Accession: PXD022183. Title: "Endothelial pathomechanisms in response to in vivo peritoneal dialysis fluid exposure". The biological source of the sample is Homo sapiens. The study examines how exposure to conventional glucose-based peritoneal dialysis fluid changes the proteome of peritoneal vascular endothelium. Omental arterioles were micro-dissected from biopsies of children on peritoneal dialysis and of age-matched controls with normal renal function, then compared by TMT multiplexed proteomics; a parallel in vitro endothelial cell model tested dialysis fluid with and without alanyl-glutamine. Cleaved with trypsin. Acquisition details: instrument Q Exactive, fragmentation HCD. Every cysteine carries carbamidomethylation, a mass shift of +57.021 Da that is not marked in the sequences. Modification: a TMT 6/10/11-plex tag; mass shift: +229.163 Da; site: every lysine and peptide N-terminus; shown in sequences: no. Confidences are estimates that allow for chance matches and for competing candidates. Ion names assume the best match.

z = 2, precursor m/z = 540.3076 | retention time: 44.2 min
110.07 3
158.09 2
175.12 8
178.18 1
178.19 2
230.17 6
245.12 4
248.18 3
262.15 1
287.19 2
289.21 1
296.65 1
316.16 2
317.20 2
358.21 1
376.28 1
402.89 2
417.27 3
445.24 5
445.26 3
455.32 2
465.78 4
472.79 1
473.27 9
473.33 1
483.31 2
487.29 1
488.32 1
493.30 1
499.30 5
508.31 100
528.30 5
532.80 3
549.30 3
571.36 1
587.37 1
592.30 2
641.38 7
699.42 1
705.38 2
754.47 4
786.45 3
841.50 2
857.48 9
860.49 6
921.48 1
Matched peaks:
  508.31 precursor-CH4SO 2+
  175.12 y(1)
  641.38 b(4)-CH4SO
  230.17 whole tag
  528.30 b(3)-CH4SO
  754.47 b(5)-CH4SO
  245.12 y(2)-NH3
  445.26 b(2)
  417.27 a(2)
  592.30 b(3)
  158.09 y(1)-NH3
  841.50 b(6)-CH4SO
  317.20 b(1)
  705.38 b(4)
  699.42 y(6)-CH4SO
  488.32 y(4)
  358.21 y(3)-NH3
  289.21 a(1)
  571.36 y(5)-CH4SO
  262.15 y(2)
Candidate peptides:
- SQM(+15.99)LLSR [0.90]
Elemental formula: C42[13C]4H83N12[15N]O14S | Calculated mass: 1078.6008 Da | Precursor error: -0.1 ppm | Bond coverage: 6 of 6 | Organism: Homo sapiens